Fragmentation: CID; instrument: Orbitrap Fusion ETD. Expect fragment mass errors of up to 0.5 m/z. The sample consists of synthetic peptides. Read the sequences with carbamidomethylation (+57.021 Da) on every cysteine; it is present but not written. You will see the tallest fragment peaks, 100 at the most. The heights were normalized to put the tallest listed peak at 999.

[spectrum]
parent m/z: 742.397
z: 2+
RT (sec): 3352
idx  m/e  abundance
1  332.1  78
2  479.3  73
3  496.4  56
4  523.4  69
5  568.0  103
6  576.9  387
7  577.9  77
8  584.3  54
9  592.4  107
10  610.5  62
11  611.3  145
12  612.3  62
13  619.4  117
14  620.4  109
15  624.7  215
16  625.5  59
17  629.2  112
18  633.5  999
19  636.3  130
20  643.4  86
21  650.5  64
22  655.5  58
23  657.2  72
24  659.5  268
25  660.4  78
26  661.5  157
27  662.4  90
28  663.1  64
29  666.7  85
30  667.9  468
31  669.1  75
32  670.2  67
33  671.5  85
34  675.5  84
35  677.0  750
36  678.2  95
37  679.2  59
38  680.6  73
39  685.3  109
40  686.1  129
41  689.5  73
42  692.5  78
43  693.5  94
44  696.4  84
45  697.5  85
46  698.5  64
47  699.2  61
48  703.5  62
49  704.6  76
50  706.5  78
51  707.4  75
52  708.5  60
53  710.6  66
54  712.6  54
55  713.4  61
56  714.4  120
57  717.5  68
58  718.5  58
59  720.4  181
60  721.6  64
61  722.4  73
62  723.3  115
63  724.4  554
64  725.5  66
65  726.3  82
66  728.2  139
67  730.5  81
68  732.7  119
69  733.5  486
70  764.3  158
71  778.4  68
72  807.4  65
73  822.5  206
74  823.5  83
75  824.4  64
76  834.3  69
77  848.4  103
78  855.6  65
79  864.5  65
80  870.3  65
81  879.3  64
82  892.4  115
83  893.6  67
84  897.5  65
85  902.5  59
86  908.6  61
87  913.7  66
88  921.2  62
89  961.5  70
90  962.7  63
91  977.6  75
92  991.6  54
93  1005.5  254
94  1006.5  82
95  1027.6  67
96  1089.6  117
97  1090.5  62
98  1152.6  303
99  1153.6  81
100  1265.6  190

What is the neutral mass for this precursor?
In daltons, 1482.779, from (m/z − 1.00728) × 2.

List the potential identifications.
HDAAQLQQLFLSL 99%

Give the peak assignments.
332.1 y3, 479.3 y4, 576.9 b10 2+, 592.4 y5, 633.5 b11 2+, 636.3 b6, 667.9 b12-H2O 2+, 677.0 b12 2+, 720.4 y6, 721.6 y6 iso1, 733.5 precursor-H2O 2+, 764.3 b7, 848.4 y7, 892.4 b8, 893.6 b8 iso1, 961.5 y8, 1005.5 b9, 1006.5 b9 iso1, 1089.6 y9, 1090.5 y9 iso1, 1152.6 b10, 1153.6 b10 iso1, 1265.6 b11

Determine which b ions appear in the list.
b6, b7, b8, b9, b10, b11 and b12.